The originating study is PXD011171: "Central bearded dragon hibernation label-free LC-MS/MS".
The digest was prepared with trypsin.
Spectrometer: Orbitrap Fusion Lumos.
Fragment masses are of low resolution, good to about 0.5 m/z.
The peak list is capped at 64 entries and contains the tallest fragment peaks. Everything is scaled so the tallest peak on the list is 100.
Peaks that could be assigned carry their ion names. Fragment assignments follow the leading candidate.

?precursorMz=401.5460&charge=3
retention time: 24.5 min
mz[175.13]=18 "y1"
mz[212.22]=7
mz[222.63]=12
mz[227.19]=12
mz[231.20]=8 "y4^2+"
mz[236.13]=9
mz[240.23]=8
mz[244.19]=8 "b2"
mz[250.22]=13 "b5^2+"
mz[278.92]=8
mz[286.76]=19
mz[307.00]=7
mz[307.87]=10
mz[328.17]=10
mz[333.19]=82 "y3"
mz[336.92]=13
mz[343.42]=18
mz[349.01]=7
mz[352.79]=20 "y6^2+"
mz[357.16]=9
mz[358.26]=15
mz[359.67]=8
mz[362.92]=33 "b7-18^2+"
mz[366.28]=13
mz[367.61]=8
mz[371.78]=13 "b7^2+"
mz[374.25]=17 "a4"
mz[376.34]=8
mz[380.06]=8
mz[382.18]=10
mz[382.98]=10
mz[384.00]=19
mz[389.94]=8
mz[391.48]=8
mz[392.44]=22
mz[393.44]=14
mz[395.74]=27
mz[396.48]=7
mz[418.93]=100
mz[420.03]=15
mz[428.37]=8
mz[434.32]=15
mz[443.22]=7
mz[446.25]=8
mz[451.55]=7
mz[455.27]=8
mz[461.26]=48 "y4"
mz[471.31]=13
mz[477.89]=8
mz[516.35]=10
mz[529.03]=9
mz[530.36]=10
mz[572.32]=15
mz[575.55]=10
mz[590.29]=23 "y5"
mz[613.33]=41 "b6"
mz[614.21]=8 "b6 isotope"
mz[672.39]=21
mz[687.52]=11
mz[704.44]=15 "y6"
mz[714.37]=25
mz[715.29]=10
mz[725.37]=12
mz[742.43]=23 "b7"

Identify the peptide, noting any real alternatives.
* SRGTPNEKSAR | almost certain

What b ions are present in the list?
b2, b5, b6 and b7.

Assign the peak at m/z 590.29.
What appears at m/z 590.29 is y5, namely the last 5 residues (EKSAR), charge 1+.